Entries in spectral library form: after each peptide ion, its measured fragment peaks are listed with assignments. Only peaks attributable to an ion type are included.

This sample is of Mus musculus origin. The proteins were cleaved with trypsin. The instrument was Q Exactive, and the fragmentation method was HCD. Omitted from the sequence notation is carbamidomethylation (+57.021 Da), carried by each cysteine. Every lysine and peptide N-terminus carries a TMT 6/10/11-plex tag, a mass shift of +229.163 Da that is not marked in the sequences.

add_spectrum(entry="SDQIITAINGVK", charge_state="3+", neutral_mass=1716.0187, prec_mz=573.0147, mzs=[230.170, 376.275, 432.229, 475.343, 532.365, 560.287, 629.381, 645.375, 646.409, 673.371, 759.492, 786.455, 869.493, 887.502, 940.529, 958.540], intensities=[62, 96, 24, 18, 54, 98, 16, 21, 48, 100, 9, 21, 27, 12, 10, 10], label=["whole tag", "y(1)", "b(2)", "y(2)", "y(3)", "b(3)", "y(4)-NH3", "a(4)", "y(4)", "b(4)", "y(5)", "b(5)", "b(6)-H2O", "b(6)", "b(7)-H2O", "b(7)"])
ID confidence: 99%

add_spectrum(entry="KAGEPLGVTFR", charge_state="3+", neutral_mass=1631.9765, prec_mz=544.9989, mzs=[112.087, 120.081, 158.092, 175.119, 183.149, 211.144, 221.128, 230.170, 249.123, 268.165, 294.217, 305.160, 329.736, 358.246, 406.208, 422.768, 471.293, 527.836, 538.994, 556.346, 579.324, 605.880, 647.400, 656.405, 692.407, 789.461, 816.534, 844.528, 975.524, 1046.562], intensities=[10, 72, 27, 88, 21, 9, 22, 100, 10, 14, 16, 19, 9, 20, 13, 85, 35, 30, 10, 96, 31, 24, 17, 10, 15, 64, 9, 16, 11, 23], label=["imm(R-NH3)", "imm(F)", "y(1)-NH3", "y(1)", "int. PL-CO", "int. PL", "int. TF-CO", "whole tag", "int. TF", "int. PLG", "b(1)^2", "y(2)-NH3", "b(2)^2", "b(3)^2", "y(3)-NH3", "b(4)^2", "b(5)^2", "b(6)^2", "parent-H2O^3", "b(7)^2", "y(5)", "b(8)^2", "b(9)-H2O^2", "b(9)^2", "y(6)", "y(7)", "a(4)", "b(4)", "y(9)", "y(10)"])
ID confidence: 99%